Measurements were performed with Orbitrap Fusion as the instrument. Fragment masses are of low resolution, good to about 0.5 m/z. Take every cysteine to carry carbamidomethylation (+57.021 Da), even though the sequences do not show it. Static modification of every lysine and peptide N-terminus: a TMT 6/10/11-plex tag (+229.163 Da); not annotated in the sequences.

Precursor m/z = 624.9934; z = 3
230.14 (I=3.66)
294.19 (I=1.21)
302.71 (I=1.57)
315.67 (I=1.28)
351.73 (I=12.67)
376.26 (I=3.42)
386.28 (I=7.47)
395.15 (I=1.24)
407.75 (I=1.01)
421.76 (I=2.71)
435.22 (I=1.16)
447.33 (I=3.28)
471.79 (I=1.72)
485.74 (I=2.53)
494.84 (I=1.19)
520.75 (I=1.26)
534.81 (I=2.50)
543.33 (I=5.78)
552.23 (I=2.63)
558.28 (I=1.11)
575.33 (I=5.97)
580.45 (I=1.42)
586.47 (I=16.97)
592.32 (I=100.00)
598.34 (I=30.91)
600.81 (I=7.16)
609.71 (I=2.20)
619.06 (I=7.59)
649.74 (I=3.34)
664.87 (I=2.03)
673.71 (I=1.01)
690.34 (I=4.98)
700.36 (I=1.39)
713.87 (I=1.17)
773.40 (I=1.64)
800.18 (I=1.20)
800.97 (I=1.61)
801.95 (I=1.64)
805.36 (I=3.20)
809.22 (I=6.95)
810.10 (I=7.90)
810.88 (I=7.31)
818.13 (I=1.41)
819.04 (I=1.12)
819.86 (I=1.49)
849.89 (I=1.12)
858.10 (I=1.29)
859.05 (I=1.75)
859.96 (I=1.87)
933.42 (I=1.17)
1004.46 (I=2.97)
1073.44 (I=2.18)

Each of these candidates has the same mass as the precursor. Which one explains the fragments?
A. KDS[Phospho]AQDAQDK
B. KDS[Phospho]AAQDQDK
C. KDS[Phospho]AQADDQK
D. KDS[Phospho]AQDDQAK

D, KDS[Phospho]AQDDQAK.

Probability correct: 0.99
What each peak is: [(586.47, "y8²⁺"), (351.73, "b2²⁺"), (619.06, "precursor-H2O³⁺"), (386.28, "b3-H3PO4²⁺"), (600.81, "b7-H3PO4²⁺"), (575.33, "y3"), (543.33, "b6-H3PO4²⁺"), (690.34, "y4"), (376.26, "y1"), (649.74, "b7²⁺"), (447.33, "y2"), (805.36, "y5"), (1004.46, "y7"), (421.76, "b4-H3PO4²⁺"), (485.74, "b5-H3PO4²⁺"), (534.81, "b5²⁺"), (1073.44, "y8-H3PO4"), (664.87, "b8-H3PO4²⁺"), (933.42, "y6")]